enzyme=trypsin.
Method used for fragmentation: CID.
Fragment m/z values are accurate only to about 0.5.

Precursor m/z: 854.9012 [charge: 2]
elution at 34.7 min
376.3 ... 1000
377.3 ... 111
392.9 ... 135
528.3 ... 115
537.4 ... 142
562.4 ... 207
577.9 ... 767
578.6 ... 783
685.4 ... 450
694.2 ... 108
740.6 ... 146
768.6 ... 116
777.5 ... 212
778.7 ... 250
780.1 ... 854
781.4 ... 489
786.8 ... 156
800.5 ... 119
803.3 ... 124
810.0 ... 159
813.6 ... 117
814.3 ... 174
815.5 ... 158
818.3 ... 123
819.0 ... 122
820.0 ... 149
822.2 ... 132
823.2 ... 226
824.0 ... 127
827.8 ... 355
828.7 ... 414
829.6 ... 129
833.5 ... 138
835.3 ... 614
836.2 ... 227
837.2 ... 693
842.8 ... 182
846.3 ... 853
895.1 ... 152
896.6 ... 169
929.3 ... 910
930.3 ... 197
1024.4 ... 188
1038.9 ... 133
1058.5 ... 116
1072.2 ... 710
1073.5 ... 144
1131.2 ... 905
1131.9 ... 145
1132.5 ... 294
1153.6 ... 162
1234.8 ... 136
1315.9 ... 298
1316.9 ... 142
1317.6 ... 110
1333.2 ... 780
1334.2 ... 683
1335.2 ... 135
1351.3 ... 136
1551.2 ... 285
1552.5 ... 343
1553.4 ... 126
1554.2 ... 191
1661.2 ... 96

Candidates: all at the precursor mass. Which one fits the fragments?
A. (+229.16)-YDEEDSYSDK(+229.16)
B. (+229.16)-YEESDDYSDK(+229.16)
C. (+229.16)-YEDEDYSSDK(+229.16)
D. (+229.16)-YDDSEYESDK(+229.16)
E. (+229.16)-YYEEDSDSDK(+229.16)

Option E, (+229.16)-YYEEDSDSDK(+229.16).

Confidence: 0.99
Matched peaks: y1 (376.3); y5 (780.1); y6 (895.1); y7 (1024.4); b1 (392.9); b3 (685.4); b4 (814.3); b5 (929.3); b7 (1131.2); b9 (1333.2); a2 (528.3); y1 isotope (377.3); b5 isotope (930.3); b9 isotope (1334.2)